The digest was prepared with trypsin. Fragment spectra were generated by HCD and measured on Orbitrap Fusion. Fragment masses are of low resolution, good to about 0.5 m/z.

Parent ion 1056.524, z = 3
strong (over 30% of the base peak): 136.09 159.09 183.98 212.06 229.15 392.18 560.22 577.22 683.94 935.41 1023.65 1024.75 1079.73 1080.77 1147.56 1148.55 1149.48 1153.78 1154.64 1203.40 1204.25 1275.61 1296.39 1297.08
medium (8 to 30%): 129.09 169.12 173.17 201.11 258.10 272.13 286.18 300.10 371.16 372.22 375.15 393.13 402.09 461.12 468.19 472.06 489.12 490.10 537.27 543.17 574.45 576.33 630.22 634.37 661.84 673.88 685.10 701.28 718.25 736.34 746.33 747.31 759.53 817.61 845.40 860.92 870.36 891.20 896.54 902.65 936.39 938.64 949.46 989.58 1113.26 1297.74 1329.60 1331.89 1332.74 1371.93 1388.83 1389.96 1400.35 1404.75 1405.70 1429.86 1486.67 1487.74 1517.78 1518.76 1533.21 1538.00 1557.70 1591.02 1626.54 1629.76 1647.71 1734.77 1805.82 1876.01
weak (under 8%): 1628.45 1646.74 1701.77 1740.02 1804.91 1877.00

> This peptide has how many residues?
The peptide has 28 residues.

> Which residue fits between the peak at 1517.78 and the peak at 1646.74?
A difference of 128.96 is observed; it matches glutamate (E), residue mass 129.04.

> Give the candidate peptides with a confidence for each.
NNYNAWVFIGLAASELEQPDQAQAAYRK - secure

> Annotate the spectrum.
y1-H2O at 129.09; imm(Y) at 136.09; imm(W) at 159.09; a2 at 201.11; b2-NH3 at 212.06; b2 at 229.15; y2-NH3 at 286.18; b3-NH3 at 375.15; b3 at 392.18; b3 M+1 at 393.13; y8²⁺ at 468.19; b4-NH3 at 489.12; y4 at 537.27; b5-NH3 at 560.22; y10²⁺ at 574.45; b5 at 577.22; y6 at 736.34; b6-NH3 at 746.33; y13²⁺ at 759.53; b7-NH3 at 845.40; y8 at 935.41; y8 M+1 at 936.39; y17²⁺ at 938.64; y19²⁺ at 1023.65; y10 at 1147.56; y10 M+1 at 1148.55; y21²⁺ at 1153.78; y22²⁺ at 1203.40; y11 at 1275.61; y23²⁺ at 1296.39; y24²⁺ at 1331.89; y25²⁺ at 1388.83; y12 at 1404.75; y12 M+1 at 1405.70; y13 at 1517.78; y13 M+1 at 1518.76; y14-NH3 at 1629.76; y14 at 1646.74; y14 M+1 at 1647.71; y16 at 1804.91; y16 M+1 at 1805.82; y17 at 1876.01; y17 M+1 at 1877.00

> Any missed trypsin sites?
Yes, 1; the enzyme did not cut after R27.

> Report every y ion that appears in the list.
y4, y6, y8, y10, y11, y12, y13, y14, y16, y17, y19, y21, y22, y23, y24 and y25.

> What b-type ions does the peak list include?
b2, b3 and b5.

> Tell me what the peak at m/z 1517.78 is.
m/z 1517.78, ion y13, the last 13 residues (LEQPDQAQAAYRK), charge 1+.